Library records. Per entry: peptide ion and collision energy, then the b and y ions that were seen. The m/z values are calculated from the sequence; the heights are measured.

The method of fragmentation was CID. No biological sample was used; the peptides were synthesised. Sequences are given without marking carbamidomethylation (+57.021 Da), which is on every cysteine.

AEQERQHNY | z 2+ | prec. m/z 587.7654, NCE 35
```
(201.087,28) b2
(296.124,62) y2
(329.146,11) b3
(433.183,92) y3
(440.207,162) b7^2
(458.188,26) b4
(487.726,177) y7^2
(497.228,999) b8^2
(552.247,13) y8^2
(561.242,18) y4
(614.289,87) b5
(717.343,100) y5
(742.348,128) b6
(846.385,22) y6
(879.407,290) b7
(974.444,30) y7
```

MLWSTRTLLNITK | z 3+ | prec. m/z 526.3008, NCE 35
```
(147.113,1) y1
(181.126,1) y3^2
(238.147,1) y4^2
(245.132,410) b2
(248.160,30) y2
(294.689,44) y5^2
(351.231,6) y6^2
(361.245,9) y3
(388.200,77) b6^2
(401.755,5) y7^2
(431.211,92) b3
(475.287,35) y4
(479.806,20) y8^2
(495.265,48) b8^2
(518.243,41) b4
(530.330,20) y9^2
(551.807,18) b9^2
(588.372,173) y5
(608.829,6) b10^2
(619.291,7) b5
(701.456,39) y6
(715.895,28) b12^2
(723.427,999) y12^2
(775.392,7) b6
(802.503,63) y7
(876.440,22) b7
(958.604,1) y8
(989.524,6) b8
(1102.608,1) b9
(1146.684,1) y10
(1216.651,1) b10
```

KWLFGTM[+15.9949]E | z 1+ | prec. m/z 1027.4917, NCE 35
```
(295.096,48) y2
(315.182,20) b2
(396.144,74) y3
(428.266,244) b3
(453.165,197) y4
(575.334,646) b4
(600.233,985) y5
(632.355,344) b5
(713.317,867) y6
(733.403,824) b6
(880.439,837) b7
(899.397,999) y7
```

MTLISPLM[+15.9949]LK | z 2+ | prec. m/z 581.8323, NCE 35
```
(233.095,59) b2
(260.197,40) y2
(309.188,1) y5^2
(346.180,156) b3
(352.704,7) y6^2
(407.232,23) y3
(409.246,6) y7^2
(459.264,338) b4
(465.788,145) y8^2
(516.312,54) y9^2
(520.316,14) y4
(546.296,126) b5
(617.369,241) y5
(643.348,5) b6
(704.401,999) y6
(756.432,12) b7
(817.485,320) y7
(903.468,45) b8
(930.569,257) y8
(1016.552,46) b9
(1031.617,31) y9
```